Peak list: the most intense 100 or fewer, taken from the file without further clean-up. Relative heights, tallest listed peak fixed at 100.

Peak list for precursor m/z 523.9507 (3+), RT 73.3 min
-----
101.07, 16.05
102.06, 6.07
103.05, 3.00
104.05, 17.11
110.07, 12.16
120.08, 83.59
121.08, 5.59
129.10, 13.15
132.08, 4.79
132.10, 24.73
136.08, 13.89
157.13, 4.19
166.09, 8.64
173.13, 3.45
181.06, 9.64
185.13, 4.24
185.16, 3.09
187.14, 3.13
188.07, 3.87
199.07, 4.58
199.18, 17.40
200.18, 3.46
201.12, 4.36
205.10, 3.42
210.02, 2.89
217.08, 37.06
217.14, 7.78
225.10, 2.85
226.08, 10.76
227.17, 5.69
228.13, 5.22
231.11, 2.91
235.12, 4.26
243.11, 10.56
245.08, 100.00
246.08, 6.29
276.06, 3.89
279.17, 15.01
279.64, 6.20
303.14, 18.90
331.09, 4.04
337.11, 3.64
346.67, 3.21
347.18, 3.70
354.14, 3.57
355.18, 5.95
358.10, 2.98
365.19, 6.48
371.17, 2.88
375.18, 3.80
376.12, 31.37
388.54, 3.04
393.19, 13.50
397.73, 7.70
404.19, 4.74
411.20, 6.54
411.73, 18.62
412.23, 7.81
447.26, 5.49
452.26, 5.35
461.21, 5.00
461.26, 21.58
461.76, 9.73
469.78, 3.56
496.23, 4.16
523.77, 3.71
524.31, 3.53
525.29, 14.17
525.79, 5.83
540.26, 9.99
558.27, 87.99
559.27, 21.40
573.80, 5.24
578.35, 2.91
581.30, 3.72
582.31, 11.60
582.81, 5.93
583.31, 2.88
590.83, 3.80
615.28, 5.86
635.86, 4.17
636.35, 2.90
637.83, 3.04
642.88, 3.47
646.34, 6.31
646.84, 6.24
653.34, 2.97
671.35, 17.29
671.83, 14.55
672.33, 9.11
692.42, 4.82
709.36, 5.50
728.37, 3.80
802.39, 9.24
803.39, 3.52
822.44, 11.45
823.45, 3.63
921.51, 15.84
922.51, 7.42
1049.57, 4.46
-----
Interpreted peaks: 132.10 y1+ | 279.17 y2+ | 452.26 b4+ | 581.30 b5+ | 709.36 b6+ | 355.18 b6++ | 822.44 b7+ | 411.73 b7++ | 921.51 b8+ | 461.26 b8++ | 1049.57 b9+ | 582.31 b10++ | 646.34 b11++ | 346.67 b6-NH3++ | 573.80 b10-NH3++ | 637.83 b11-NH3++ | 371.17 internal QNQ | 101.07 imm Q | 102.06 imm E | 110.07 imm H | 120.08 imm F | 121.08 imm F M+1 | 412.23 b7++ M+1 | 461.76 b8++ M+1 | 582.81 b10++ M+1 | 583.31 b10++ M+2 | 646.84 b11++ M+1 | 823.45 b7+ M+1 | 922.51 b8+ M+1
Best hit: KSHVEQLVQNQFI
Reliability: 99%
Mods: none
Chemical formula: C70H112N20O21
Error: -0.5 ppm
Cleavages seen: 9 of 12
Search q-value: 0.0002
Neutral mass: 1568.830 Da

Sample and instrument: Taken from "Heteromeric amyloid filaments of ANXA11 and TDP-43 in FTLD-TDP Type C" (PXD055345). The origin of the sample is Homo sapiens. Sample conditions: material: prefrontal cortex, sarkosyl-insoluble filament extract; clinical group: FTLD-TDP type C; extract: sarkosyl-insoluble, chymotrypsin digest; fraction: 1. Digestion protease: chymotrypsin. Peptides were fragmented with HCD and the spectra were recorded on Q Exactive Plus.